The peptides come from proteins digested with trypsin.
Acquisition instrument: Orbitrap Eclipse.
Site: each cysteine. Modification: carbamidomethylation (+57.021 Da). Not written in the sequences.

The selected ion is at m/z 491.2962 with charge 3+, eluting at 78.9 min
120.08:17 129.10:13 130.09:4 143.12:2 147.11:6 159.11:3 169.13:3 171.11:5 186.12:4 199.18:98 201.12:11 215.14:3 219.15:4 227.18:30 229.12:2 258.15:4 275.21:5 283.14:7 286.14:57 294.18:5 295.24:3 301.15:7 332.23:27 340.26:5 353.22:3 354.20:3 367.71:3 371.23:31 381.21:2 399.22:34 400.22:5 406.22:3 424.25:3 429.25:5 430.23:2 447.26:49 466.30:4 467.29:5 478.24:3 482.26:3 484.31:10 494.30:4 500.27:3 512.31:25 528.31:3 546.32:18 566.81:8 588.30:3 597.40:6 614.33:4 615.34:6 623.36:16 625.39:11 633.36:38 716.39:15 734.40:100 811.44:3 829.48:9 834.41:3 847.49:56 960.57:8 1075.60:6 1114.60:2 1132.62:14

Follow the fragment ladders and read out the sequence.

The uncharged mass of the precursor at m/z 491.2962 (3+) is 1470.867 Da.

Reading from the C-terminal end, the y series starts at water plus a proton (19.018):
y1 147.11: +128.09 = K
y2 275.21: +128.10 = K
y3 332.23: +57.02 = G
y4 447.26: +115.03 = possibly D
y5 546.32: +99.06 = V
y6 633.36: +87.04 = S
y7 734.40: +101.04 = T
y8 847.49: +113.09 = L/I
y9 960.57: +113.08 = L/I
y10 1075.60: +115.03 = D
y11 1132.62: +57.02 = G
Gap from the last y ion to MH+: 339.25 = a gap of unknown composition

b ladder from the N-terminus, baseline proton = 1.007:
b2 227.18: +226.17 = possibly L/I + L/I
b3 340.26: +113.08 = L/I
b5 512.31: +172.05 = possibly D + G
b6 625.39: +113.08 = L/I

What the steps support is {226.17}LGDLLTSV{115.03}GKK; they leave the rest open. Read L as L or I.

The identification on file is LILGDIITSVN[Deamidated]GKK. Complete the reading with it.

LI weighs 226.168, for the gap of 226.17.
N[Deamidated] weighs 115.027, for the gap of 115.03.
Whole peptide: calculated 1470.866 Da, measured 1470.867.

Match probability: 99%
Assigned peaks: 129.10 = y(1)-H2O, 130.09 = y(1)-NH3, 143.12 = internal-LG-CO, 147.11 = y(1), 171.11 = internal-LG, 186.12 = internal-GK, 199.18 = a(2), 201.12 = internal-DI-CO, 215.14 = internal-IT, 227.18 = b(2), 229.12 = internal-DI, 275.21 = y(2), 286.14 = internal-LGD, 301.15 = internal-N[Deamidated]GK, 332.23 = y(3), 340.26 = b(3), 367.71 = y(7)^2, 399.22 = internal-ILGD, 400.22 = internal-VN[Deamidated]GK, 424.25 = y(8)^2, 429.25 = y(4)-H2O, 430.23 = y(4)-NH3, 447.26 = y(4), 484.31 = a(5), 494.30 = b(5)-H2O, 512.31 = b(5), 546.32 = y(5), 566.81 = y(11)^2, 597.40 = a(6), 623.36 = y(12)^2, 625.39 = b(6), 633.36 = y(6), 716.39 = y(7)-H2O, 734.40 = y(7), 829.48 = y(8)-H2O, 847.49 = y(8), 960.57 = y(9), 1075.60 = y(10), 1114.60 = y(11)-H2O, 1132.62 = y(11)